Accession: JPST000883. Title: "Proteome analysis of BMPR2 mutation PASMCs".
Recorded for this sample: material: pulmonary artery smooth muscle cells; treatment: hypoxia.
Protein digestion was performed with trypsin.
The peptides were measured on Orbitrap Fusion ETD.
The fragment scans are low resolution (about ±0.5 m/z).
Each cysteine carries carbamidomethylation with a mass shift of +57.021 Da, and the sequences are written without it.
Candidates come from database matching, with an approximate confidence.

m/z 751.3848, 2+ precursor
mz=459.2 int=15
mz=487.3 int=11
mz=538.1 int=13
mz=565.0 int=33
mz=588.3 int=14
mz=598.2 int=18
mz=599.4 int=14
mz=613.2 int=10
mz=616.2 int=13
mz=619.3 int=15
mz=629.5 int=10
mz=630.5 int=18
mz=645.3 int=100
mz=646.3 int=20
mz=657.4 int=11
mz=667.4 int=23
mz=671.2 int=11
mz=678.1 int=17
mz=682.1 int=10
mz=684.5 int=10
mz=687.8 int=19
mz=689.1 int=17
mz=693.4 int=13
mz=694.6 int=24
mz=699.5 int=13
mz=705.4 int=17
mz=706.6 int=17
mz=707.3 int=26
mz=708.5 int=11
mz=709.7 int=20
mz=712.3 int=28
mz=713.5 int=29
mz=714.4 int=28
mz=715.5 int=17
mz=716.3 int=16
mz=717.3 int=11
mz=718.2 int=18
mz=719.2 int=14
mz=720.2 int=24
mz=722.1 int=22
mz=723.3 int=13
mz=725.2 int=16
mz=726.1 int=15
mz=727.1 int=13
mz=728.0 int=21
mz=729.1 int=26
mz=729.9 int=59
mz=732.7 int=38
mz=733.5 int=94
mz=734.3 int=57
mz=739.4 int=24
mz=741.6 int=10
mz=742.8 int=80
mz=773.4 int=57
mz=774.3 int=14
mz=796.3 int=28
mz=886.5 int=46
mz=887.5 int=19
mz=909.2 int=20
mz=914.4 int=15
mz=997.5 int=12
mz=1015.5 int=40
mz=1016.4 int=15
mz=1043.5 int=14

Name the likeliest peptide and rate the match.
1. GSNDLEIKGEGNIR, confident

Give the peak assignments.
[(459.2, "y4"), (487.3, "b5"), (565.0, "y10^2+"), (588.3, "y5"), (598.2, "b6-H2O"), (616.2, "b6"), (645.3, "y6"), (646.3, "y6 isotope"), (712.3, "b7-NH3"), (742.8, "p-H2O^2+"), (773.4, "y7"), (774.3, "y7 isotope"), (886.5, "y8"), (887.5, "y8 isotope"), (914.4, "b9"), (997.5, "y9-H2O"), (1015.5, "y9"), (1016.4, "y9 isotope"), (1043.5, "b10")]

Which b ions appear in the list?
b5, b6, b9 and b10.

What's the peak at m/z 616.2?
m/z 616.2 is b6: the first 6 residues (GSNDLE), charge 1+.

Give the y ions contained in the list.
y4, y5, y6, y7, y8, y9 and y10.

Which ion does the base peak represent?
Identity of m/z 645.3: y6 - the last 6 residues (GEGNIR), charge 1+.